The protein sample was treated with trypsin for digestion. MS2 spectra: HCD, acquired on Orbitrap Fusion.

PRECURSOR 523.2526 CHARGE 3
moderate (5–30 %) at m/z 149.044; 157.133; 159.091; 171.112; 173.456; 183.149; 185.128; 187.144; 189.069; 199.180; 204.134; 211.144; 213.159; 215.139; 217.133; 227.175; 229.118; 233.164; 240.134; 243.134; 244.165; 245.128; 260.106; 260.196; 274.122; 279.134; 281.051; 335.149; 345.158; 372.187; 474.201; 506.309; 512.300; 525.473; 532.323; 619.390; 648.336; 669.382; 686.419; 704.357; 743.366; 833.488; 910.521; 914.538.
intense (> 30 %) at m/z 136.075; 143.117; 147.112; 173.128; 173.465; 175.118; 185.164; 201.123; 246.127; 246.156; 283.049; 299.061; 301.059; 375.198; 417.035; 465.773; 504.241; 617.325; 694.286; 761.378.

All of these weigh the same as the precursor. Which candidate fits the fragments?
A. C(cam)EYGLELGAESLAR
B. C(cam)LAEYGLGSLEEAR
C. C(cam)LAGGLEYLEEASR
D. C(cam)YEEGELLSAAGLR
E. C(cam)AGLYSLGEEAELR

Answer: B
Compare the matched b and y ions: 3 for A, 11 for B, 4 for C, 2 for D and 3 for E.

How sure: 0.99
Fragment assignments: [(136.075, "immonium Y"), (175.118, "y1"), (246.127, "a2"), (246.156, "y2"), (274.122, "b2"), (345.158, "b3"), (372.187, "y7-H2O 2+"), (375.198, "y3"), (474.201, "b4"), (504.241, "y4"), (617.325, "y5"), (694.286, "b6"), (704.357, "y6"), (743.366, "y7-H2O"), (761.378, "y7")]